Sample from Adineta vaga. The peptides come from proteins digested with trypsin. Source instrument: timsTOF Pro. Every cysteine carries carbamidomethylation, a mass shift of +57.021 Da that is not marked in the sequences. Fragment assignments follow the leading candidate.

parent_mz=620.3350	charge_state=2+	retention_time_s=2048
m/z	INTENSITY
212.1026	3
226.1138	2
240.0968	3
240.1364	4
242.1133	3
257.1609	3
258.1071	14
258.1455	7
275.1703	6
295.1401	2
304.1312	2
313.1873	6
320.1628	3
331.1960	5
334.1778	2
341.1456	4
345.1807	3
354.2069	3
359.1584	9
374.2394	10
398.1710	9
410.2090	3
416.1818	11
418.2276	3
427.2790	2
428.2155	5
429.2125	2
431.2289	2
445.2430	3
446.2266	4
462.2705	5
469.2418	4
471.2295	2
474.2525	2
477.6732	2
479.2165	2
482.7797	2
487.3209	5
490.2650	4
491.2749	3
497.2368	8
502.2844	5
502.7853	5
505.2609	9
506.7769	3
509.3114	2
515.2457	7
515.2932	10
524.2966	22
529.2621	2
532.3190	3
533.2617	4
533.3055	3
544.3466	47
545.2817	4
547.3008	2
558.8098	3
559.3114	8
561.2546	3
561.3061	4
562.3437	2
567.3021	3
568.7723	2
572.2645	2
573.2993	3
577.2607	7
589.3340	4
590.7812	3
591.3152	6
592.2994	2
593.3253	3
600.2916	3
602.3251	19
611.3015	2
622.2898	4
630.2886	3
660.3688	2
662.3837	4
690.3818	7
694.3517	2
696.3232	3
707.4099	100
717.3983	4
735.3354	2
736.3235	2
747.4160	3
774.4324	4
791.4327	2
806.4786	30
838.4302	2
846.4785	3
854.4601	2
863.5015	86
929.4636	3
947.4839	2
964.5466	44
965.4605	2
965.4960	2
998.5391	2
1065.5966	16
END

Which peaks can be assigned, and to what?
y_2 (275.17) | y_3 (374.24) | y_4 (487.32) | y_5 (544.35) | y_6 (707.41) | y_6^2+ (354.21) | y_7 (806.48) | y_8 (863.50) | y_9 (964.55) | y_9^2+ (482.78) | y_10 (1065.60) | y_10^2+ (533.31) | b_6 (533.26) | b_7 (696.32) | b_10 (965.50) | y_2-H2O (257.16) | y_2-NH3 (258.15) | y_6-NH3 (690.38) | y_8-NH3 (846.48) | y_10-H2O^2+ (524.30) | b_3-H2O (258.11) | b_4-H2O (359.16) | b_5-H2O (416.18) | b_6-H2O (515.25) | b_8-H2O (735.34) | b_10-H2O (947.48) | a_6 (505.26) | int. GVY (320.16) | int. YGL (334.18)

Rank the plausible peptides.
SSTTGVYGLVQK
Confidence: 0.99
Alternative assignments: nothing close

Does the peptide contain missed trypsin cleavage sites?
None.

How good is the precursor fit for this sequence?
Error in ppm: +3.9 (calculated m/z 620.3326).